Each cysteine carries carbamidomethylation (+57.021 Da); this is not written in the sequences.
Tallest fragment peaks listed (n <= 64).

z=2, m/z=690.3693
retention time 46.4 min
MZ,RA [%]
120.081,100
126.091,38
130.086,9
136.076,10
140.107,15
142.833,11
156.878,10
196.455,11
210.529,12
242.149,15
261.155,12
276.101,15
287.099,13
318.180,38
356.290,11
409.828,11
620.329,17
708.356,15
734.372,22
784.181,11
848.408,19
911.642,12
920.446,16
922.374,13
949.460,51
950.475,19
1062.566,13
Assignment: LGFITNNSSK[Acetyl]TR
Estimated confidence: fairly confident, 90%
Calculated monoisotopic mass: 1378.7205 Da
Precursor mass error: +2.6 ppm
Matched intensity: 55%
Cleavages seen: 5 of 11
Organism: Mus musculus
Assignments:
  120.081 F immonium
  949.460 y8
  318.180 b3
  126.091 K(ac)-NH3 immonium
  734.372 y6
  848.408 y7
  620.329 y5
  1062.566 y9

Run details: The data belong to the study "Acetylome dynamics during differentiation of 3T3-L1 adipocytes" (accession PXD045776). Biological source: Mus musculus. Recorded for this sample: strain: 3T3-L1; material: differentiating adipocyte cells; extract: acetyl-lysine peptide immunoaffinity enrichment. Proteolytic enzyme: trypsin. The peptides were measured on Q Exactive HF.